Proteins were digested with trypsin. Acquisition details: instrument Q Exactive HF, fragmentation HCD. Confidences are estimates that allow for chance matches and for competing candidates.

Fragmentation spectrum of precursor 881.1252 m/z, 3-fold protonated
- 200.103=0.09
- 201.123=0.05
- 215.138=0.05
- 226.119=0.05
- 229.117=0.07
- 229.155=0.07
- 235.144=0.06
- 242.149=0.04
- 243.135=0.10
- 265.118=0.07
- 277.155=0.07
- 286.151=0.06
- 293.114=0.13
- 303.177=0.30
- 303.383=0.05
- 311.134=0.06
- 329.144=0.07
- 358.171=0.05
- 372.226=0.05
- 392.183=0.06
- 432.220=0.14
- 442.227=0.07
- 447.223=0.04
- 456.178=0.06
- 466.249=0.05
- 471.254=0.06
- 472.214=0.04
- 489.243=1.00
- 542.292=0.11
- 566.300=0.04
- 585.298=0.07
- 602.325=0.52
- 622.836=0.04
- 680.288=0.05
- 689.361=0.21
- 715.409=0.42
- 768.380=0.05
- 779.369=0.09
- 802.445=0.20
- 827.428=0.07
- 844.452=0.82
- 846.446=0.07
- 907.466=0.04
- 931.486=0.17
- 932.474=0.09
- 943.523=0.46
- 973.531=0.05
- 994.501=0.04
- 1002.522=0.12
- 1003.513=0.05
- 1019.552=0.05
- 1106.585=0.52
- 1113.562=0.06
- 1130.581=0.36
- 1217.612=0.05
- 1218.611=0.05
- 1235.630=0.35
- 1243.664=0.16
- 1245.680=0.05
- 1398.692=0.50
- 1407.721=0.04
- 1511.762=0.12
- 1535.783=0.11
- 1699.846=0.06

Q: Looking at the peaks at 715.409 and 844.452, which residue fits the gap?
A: The spacing of 129.043 matches glutamate (E), whose residue mass is 129.043.

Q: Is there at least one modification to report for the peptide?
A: No, none to report.

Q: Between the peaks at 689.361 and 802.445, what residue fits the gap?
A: The spacing of 113.084 matches leucine or isoleucine (L/I), whose residue mass is 113.084.

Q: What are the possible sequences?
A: NKDIAFLEAQIYEYVEILGEQR [99%]

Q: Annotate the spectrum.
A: 303.177 (y_2); 432.220 (y_3); 489.243 (y_4); 602.325 (y_5); 715.409 (y_6); 844.452 (y_7); 943.523 (y_8); 1106.585 (y_9); 1235.630 (y_10); 1398.692 (y_11); 1511.762 (y_12); 358.171 (b_3); 471.254 (b_4); 542.292 (b_5); 689.361 (b_6); 802.445 (b_7); 931.486 (b_8); 466.249 (b_8^2+); 1002.522 (b_9); 1130.581 (b_10); 1243.664 (b_11); 1535.783 (b_13); 768.380 (b_13^2+); 286.151 (y_2-17); 472.214 (y_4-17); 585.298 (y_5-17); 827.428 (y_7-17); 1217.612 (y_10-18); 1218.611 (y_10-17); 226.119 (b_2-17); 1113.562 (b_10-17); 200.103 (int AQ); 201.123 (int DI-28); 215.138 (int LE-28); 229.117 (int DI); 242.149 (int QI); 243.135 (int LE); 265.118 (int YE-28); 277.155 (int IY); 293.114 (int YE); 311.134 (int EAQ-18); 329.144 (int EAQ); 392.183 (int EYV); 442.227 (int LEAQ); 447.223 (int DIAF); 456.178 (int YEY)

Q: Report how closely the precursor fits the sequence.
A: From the calculated m/z, 881.1218, an error of +3.9 ppm follows.

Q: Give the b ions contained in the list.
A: b3, b4, b5, b6, b7, b8, b9, b10, b11 and b13.